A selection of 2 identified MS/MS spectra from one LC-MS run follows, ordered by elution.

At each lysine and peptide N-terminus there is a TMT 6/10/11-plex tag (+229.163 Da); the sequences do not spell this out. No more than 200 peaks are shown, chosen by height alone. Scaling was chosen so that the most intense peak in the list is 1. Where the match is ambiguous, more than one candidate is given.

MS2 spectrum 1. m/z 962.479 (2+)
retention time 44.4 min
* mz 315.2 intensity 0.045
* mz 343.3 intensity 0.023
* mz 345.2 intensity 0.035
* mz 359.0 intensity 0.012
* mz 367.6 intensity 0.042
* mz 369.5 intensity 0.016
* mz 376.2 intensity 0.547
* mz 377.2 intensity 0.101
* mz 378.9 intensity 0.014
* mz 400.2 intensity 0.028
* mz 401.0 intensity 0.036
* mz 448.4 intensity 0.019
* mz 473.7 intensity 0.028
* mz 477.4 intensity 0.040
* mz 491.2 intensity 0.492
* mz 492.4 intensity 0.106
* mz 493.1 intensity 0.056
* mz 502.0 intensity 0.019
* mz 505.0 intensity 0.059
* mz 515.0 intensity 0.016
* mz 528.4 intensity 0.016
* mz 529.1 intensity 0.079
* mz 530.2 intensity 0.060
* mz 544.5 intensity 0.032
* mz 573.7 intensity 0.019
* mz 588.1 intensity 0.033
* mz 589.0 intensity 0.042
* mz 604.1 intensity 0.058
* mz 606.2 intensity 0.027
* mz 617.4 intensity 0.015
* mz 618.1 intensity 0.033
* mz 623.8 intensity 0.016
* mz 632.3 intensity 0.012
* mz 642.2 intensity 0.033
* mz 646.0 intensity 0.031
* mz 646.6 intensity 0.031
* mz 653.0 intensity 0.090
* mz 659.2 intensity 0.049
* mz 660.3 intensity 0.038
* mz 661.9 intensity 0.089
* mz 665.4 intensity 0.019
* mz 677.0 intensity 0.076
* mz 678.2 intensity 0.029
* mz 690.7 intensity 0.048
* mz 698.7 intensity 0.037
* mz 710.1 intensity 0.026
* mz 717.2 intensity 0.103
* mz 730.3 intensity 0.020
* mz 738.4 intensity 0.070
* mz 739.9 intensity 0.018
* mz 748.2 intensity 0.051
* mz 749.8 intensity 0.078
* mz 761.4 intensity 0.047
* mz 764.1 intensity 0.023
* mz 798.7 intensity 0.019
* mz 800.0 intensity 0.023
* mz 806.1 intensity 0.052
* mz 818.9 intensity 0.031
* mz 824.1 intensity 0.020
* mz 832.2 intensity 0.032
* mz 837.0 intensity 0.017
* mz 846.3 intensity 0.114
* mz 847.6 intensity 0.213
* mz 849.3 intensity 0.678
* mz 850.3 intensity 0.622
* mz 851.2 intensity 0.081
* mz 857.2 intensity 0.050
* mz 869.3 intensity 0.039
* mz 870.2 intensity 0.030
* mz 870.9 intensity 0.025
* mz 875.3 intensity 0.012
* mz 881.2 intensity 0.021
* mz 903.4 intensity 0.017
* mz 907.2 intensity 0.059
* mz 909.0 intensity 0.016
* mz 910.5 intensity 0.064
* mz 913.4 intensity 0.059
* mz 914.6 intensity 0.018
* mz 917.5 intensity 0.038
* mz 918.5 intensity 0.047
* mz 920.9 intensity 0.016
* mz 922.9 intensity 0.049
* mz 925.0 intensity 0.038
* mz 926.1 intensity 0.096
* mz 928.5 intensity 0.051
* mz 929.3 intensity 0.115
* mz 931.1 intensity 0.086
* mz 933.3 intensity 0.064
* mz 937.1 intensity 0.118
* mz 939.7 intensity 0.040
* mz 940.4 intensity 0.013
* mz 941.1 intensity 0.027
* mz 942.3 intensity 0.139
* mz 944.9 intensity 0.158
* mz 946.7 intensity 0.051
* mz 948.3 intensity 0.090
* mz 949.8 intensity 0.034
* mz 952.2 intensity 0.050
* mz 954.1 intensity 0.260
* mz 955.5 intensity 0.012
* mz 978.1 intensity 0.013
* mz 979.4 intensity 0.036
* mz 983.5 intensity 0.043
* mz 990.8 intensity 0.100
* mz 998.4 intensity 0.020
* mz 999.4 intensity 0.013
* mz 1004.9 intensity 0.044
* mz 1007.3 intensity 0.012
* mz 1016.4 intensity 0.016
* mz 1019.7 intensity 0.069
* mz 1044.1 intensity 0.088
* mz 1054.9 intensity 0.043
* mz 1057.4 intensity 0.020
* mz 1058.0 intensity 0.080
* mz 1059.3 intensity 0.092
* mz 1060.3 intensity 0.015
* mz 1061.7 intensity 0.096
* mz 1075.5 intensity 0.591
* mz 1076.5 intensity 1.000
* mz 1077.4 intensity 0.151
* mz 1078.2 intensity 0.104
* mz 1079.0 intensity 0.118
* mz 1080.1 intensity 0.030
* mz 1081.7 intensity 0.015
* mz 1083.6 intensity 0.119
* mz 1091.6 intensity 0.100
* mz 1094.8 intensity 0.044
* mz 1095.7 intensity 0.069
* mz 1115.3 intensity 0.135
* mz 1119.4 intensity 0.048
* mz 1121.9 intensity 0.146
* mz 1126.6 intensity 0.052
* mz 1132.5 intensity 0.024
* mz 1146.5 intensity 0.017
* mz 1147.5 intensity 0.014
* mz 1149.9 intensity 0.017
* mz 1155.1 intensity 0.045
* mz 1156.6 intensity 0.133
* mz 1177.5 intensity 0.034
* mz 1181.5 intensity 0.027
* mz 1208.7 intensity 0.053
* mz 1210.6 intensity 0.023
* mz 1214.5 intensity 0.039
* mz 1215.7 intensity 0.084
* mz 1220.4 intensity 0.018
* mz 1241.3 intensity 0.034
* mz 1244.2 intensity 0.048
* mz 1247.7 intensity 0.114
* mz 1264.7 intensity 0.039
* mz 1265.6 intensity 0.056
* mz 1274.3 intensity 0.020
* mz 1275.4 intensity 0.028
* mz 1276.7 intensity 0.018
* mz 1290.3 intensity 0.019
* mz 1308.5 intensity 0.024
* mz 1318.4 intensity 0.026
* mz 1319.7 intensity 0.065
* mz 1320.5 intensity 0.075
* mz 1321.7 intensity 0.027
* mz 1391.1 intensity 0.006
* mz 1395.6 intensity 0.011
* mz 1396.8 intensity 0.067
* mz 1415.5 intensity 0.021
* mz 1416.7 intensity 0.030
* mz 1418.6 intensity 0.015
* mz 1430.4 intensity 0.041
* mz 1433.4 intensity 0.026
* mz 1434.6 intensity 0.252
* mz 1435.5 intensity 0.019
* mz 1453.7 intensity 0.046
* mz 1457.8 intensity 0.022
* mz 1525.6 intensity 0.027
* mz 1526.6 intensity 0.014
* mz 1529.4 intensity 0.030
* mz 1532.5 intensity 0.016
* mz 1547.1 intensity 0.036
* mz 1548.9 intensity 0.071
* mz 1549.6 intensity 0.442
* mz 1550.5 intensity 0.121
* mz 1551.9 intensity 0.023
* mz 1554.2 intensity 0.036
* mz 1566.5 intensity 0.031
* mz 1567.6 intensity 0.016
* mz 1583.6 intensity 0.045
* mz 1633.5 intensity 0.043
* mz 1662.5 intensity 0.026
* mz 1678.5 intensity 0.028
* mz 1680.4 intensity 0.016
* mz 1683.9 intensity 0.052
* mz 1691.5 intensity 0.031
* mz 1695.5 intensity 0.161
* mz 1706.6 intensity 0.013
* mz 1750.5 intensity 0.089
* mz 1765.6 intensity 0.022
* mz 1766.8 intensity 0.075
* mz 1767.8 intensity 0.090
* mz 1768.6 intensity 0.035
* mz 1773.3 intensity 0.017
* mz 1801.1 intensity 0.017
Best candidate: LGEMWNN(deam)TAADDK
Match probability: 90%
Elemental formula: C77[13C]8H132N18[15N]2O28S
Calculated monoisotopic mass: 1922.9450 Da
Neutral mass: 1922.943 Da
Peaks accounted for:
- 376.2: y1 +K
- 491.2: y2 +D
- 606.2: y3 +D
- 748.2: y5 +AA
- 849.3: y6 +T
- 1264.7: y9 +WNN(deam)
- 343.3: b1 +L
- 400.2: b2 +G
- 529.1: b3 +E
- 846.3: b5 +MW
- 1075.5: b7 +NN(deam)
- 1247.7: b9 +TA
- 942.3: b6-H2O
- 1057.4: b7-H2O
- 1416.7: b11-NH3
- 315.2: a1
- 377.2: y1 13C
- 492.4: y2 13C

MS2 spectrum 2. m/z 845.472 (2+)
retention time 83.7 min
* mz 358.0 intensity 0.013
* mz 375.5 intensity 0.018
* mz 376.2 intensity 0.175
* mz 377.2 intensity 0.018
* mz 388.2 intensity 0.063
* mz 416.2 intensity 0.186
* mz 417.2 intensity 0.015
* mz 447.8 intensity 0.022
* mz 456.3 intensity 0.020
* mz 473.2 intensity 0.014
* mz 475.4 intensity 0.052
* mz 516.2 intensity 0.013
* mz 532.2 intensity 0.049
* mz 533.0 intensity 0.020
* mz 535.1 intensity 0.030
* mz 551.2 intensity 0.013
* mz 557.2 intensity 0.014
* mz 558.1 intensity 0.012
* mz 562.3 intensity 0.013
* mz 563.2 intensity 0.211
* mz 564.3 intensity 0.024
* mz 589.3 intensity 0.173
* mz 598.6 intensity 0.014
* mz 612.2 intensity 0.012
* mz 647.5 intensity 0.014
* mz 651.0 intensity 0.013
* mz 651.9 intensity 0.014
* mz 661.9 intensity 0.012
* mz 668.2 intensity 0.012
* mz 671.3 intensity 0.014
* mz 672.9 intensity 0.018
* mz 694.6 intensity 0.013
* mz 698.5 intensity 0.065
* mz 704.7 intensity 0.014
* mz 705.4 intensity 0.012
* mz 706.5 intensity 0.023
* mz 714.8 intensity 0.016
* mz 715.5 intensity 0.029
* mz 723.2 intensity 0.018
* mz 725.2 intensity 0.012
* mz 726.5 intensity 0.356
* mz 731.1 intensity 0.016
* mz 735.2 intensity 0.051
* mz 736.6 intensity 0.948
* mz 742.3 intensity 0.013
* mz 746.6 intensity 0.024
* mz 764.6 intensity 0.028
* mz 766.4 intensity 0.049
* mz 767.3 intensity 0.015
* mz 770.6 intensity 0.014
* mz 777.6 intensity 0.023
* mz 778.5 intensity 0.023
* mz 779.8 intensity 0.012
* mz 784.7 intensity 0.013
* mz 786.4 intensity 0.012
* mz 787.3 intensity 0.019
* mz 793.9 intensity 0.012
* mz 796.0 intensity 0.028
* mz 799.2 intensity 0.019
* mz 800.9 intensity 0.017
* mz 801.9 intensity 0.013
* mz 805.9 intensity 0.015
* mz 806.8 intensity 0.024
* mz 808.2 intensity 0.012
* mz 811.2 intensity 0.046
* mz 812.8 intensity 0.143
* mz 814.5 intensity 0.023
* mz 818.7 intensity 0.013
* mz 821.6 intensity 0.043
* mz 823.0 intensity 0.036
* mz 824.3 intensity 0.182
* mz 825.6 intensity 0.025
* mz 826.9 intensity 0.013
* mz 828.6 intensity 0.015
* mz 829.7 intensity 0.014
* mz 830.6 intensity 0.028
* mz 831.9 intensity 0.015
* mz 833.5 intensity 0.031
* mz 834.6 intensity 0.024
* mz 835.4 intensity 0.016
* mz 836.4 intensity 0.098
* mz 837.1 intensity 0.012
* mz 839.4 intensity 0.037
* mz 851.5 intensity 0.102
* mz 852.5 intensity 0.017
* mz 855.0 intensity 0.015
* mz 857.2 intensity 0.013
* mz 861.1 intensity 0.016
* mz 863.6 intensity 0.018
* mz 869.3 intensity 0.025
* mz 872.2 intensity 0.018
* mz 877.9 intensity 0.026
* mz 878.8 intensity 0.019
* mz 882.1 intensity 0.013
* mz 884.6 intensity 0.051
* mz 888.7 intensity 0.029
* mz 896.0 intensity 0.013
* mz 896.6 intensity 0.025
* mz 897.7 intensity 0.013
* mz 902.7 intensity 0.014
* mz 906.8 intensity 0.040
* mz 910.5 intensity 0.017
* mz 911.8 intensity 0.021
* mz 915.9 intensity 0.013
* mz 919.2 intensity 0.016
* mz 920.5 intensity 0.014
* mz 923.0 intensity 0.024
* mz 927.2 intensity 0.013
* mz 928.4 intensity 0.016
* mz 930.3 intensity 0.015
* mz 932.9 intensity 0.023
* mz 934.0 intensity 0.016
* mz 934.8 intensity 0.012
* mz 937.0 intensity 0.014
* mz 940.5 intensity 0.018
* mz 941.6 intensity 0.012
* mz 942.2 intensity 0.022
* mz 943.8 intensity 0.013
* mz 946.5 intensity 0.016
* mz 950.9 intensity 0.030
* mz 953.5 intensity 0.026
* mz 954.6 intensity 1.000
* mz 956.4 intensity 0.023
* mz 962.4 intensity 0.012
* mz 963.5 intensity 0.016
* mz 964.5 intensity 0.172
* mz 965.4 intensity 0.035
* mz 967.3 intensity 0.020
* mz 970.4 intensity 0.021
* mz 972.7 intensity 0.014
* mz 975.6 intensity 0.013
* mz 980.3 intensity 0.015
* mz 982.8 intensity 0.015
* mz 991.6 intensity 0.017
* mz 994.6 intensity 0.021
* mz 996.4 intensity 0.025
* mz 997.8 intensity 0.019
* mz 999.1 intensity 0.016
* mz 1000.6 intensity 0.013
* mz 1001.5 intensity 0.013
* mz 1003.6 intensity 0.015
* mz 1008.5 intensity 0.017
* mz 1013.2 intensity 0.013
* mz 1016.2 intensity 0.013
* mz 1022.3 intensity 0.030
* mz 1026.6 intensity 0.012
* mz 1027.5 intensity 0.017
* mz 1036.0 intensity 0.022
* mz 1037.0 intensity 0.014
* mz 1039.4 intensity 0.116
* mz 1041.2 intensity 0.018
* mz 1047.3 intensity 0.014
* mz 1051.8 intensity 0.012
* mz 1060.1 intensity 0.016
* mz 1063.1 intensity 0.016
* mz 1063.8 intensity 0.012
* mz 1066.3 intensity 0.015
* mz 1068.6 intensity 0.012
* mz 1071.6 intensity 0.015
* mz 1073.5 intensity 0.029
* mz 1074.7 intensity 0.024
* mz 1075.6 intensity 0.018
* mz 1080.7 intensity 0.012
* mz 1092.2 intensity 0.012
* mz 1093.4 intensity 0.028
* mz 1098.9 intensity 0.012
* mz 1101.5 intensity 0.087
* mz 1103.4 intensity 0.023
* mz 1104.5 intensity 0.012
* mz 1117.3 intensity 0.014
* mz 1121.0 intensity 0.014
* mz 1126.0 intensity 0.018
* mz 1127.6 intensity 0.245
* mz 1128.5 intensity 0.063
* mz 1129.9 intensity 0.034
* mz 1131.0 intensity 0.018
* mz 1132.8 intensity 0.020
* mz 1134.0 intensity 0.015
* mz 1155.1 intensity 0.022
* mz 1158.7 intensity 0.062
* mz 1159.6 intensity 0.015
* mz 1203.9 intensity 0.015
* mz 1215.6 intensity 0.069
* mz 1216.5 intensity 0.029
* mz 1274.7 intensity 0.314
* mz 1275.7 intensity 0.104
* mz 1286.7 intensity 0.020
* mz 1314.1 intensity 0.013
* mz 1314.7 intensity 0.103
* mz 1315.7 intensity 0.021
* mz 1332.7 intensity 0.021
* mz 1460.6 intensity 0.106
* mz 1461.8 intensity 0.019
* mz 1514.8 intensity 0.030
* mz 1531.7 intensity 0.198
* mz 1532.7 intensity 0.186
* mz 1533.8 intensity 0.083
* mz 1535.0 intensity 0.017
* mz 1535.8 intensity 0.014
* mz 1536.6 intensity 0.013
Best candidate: WFYIDFGGVK
Match probability: 99%
Elemental formula: C79[13C]8H122N14[15N]2O18
Calculated monoisotopic mass: 1688.9332 Da
Protein: Electrogenic aspartate/glutamate antiporter SLC25A13, mitochondrial (SLC25A13, Q9UJS0)
Neutral mass: 1688.929 Da
Peaks accounted for:
- 376.2: y1 +K
- 475.4: y2 +V
- 589.3: y4 +GG
- 736.6: y5 +F
- 851.5: y6 +D
- 964.5: y7 +I
- 1127.6: y8 +Y
- 1274.7: y9 +F
- 416.2: b1 +W
- 563.2: b2 +F
- 726.5: b3 +Y
- 839.4: b4 +I
- 954.6: b5 +D
- 1101.5: b6 +F
- 1158.7: b7 +G
- 1215.6: b8 +G
- 1314.7: b9 +V
- 833.5: y6-H2O
- 388.2: a1
- 1286.7: a9
- 836.4: precursor-H2O²⁺
- 377.2: y1 13C
- 417.2: b1 13C
- 852.5: y6 13C
- 965.4: y7 13C
- 1128.5: y8 13C
- 1159.6: b7 13C
- 1216.5: b8 13C
- 1275.7: y9 13C
- 1315.7: b9 13C

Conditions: Species: Homo sapiens. Recorded for this sample: material: nuclear lysate; extract: streptavidin enrichment of biotin-tagged chromatin proteins. The protein sample was treated with trypsin for digestion. Acquired on LTQ Orbitrap with CID. The fragment scans are low resolution (about ±0.5 m/z).